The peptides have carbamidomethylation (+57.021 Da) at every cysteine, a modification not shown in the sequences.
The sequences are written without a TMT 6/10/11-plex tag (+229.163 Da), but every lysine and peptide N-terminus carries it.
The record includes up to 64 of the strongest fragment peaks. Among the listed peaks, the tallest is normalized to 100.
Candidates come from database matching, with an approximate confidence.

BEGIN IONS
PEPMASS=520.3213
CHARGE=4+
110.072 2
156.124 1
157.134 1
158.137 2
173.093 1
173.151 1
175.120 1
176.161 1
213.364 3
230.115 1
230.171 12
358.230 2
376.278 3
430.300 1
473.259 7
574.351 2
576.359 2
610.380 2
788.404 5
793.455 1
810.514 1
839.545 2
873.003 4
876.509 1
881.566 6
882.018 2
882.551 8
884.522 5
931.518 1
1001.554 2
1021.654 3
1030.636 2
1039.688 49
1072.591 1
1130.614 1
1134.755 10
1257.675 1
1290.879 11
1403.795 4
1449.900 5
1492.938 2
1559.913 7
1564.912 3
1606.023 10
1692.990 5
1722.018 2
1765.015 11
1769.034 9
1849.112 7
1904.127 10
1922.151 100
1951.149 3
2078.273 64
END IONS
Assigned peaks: 376.278 [y1]; 576.359 [y3]; 1290.879 [y5]; 1492.938 [y7]; 1606.023 [y8]; 574.351 [y9(3+)]; 358.230 [b1]; 473.259 [b2]; 788.404 [b5]; 2078.273 [precursor]; 230.171 [whole tag]
Proposed peptide: QDISDKKAEK
Estimated probability: 90%
Not ruled out: none
Formula: C80[13C]16H164N18[15N]4O27
Protein's organism: Homo sapiens
Stretches of unproven order: S4-D5, A8-E9

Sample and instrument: The sample derives from Homo sapiens. The sample: material: esophageal biopsy; multiplexed: Barrett's esophagus, paired adjacent normal and non-Barrett's control biopsies. Proteolysis was carried out with trypsin. The peptides were measured on Q Exactive HF-X. Note that fragments of known charge are reported as if singly charged.